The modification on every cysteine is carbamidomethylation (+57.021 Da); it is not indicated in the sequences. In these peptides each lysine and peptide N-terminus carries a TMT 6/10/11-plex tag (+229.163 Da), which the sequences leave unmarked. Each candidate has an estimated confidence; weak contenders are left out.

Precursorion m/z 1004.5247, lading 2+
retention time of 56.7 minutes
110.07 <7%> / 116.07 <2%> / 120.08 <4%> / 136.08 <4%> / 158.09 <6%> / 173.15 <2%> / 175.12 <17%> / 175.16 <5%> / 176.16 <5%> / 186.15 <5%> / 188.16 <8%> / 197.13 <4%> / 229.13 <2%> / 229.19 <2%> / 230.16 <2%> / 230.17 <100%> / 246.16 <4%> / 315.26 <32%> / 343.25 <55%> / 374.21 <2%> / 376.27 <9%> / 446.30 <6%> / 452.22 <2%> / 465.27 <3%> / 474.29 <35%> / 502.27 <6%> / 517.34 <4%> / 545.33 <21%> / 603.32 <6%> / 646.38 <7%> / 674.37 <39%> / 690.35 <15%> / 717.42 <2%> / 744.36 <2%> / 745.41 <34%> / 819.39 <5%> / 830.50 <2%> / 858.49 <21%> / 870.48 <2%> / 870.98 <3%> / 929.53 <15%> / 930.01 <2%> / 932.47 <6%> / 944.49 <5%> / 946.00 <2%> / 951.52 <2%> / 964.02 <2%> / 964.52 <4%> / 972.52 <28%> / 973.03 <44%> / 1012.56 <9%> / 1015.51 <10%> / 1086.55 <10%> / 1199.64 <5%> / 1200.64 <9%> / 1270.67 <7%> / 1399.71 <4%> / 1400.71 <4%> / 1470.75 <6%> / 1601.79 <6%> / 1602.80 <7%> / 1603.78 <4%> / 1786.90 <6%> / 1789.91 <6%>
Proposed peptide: LMAEALAM(ox)IESTQQAR
Confidence: 99%
PTMs: oxidation on M8
Chemical formula: C81[13C]4H147N22[15N]O28S2
Error: +0.8 ppm
Bonds covered: 15 of 15
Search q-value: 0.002
Protein match: Protein kinase C theta type (Prkcq, Q02111)
Position in protein: 287-302
Organism: Mus musculus
Assigned peaks: y1 = 175.12, y2 = 246.16, y3 = 374.21, y4 = 502.27, y5 = 603.32, y6 = 690.35, y7 = 819.39, y8 = 932.47, b1 = 343.25, b2 = 474.29, b3 = 545.33, b4 = 674.37, b5 = 745.41, b6 = 858.49, b7 = 929.53, y1-NH3 = 158.09, y2-NH3 = 229.13, y9-CH4SO = 1015.51, y10-CH4SO = 1086.55, y11-CH4SO = 1199.64, y12-CH4SO = 1270.67, y13-CH4SO = 1399.71, y14-CH4SO = 1470.75, y15-CH4SO = 1601.79, b8-CH4SO = 1012.56, a1 = 315.26, a2 = 446.30, a3 = 517.34, a4 = 646.38, a5 = 717.42, a6 = 830.50, precursor-CH4SO 2+ = 972.52, tag ion = 230.17, precursor-CH4SO 2+ isotope = 973.03, y13-CH4SO isotope = 1400.71, y15-CH4SO isotope = 1602.80

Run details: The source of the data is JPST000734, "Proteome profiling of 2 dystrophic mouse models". The biological material was derived from Mus musculus. The sample: strain: C57BL/6 background; material: tibialis anterior muscle; health: mixed: healthy and Duchenne muscular dystrophy models; multiplexed genotypes: wild type, mdx, mdx52 (3 mice each); fraction: IEF fraction 50. The peptides come from proteins digested with trypsin. Instrument: Q Exactive (fragmentation by HCD).